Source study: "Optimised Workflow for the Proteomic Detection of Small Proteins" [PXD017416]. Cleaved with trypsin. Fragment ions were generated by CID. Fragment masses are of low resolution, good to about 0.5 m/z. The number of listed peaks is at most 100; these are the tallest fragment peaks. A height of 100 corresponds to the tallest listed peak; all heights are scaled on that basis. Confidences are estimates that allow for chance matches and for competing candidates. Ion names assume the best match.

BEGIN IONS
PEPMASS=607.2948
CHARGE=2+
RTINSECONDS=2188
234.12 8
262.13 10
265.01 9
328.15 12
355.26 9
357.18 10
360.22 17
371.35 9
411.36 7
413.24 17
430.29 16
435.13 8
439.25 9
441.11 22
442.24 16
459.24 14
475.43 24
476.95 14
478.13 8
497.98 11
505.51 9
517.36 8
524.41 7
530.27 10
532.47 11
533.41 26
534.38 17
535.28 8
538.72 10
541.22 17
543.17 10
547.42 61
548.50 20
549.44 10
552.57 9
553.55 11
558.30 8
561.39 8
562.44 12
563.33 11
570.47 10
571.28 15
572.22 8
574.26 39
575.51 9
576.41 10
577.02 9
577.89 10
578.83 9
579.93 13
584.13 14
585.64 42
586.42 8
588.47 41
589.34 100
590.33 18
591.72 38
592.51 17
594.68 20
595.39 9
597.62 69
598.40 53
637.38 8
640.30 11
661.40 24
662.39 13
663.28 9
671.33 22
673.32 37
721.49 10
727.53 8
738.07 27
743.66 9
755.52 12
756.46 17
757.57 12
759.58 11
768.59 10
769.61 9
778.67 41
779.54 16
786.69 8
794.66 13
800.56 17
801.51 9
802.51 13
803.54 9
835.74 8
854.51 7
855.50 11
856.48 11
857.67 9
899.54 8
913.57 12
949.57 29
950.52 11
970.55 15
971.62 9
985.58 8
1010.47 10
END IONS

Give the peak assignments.
360.22 y3 +RAN, 459.24 y4 +V, 574.26 y5 +D, 673.32 y6 +V, 265.01 b2 +YT, 541.22 b4 +FE, 640.30 b5 +V, 854.51 b7 +DV, 1010.47 b8 +R

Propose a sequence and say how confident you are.
YTFEVDVRAN
Assignment confidence: near certain

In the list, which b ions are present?
b2, b4, b5, b7 and b8.

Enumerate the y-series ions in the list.
y3, y4, y5 and y6.

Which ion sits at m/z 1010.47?
What appears at m/z 1010.47 is b8, namely the first 8 residues (YTFEVDVR), charge 1+.